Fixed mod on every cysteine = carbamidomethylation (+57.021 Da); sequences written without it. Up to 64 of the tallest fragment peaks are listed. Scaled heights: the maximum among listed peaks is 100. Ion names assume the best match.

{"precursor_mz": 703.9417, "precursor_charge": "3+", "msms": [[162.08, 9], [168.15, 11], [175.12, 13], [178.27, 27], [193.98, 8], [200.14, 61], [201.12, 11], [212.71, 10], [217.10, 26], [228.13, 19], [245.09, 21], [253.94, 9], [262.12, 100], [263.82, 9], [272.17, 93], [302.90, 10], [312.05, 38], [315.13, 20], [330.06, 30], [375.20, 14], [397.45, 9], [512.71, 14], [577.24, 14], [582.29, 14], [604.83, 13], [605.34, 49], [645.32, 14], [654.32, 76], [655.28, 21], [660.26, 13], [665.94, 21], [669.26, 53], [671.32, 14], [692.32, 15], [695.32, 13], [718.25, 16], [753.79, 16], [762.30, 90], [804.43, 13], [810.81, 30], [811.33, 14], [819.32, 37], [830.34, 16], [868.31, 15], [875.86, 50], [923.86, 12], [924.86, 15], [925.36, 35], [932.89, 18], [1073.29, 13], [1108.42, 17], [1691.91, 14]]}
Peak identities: y7 830.34; y9++ +GH 512.71; y10++ +E 577.24; y12++ +S(+79.97)D 718.25; y14++ +NW 868.31; y15++ +L 924.86; b2 +FN 262.12; b3 +L 375.20; y2-H2O 200.14; y2-NH3 201.12; y12-H3PO4++ 669.26; y13-H3PO4++ 762.30; y14-H3PO4++ 819.32; y15-H3PO4++ 875.86; y16-H3PO4++ 932.89; b2-NH3 245.09
Sequences that fit:
* FNLNWS(+79.97)DEGHAHEDCAK 0.99
Modifications: phosphorylation on S6
Molecular formula: C86H121N26O33PS
Calculated monoisotopic mass: 2108.8048 Da
Intensity explained: 41%
Measured neutral mass: 2108.803 Da

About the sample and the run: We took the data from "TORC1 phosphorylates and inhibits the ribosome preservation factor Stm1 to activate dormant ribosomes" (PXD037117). Organisms in this study: Saccharomyces cerevisiae and Homo sapiens. Experimental condition: extract: phosphopeptides (Fe(III)-IMAC enrichment). Note that the instrument was Orbitrap Fusion Lumos.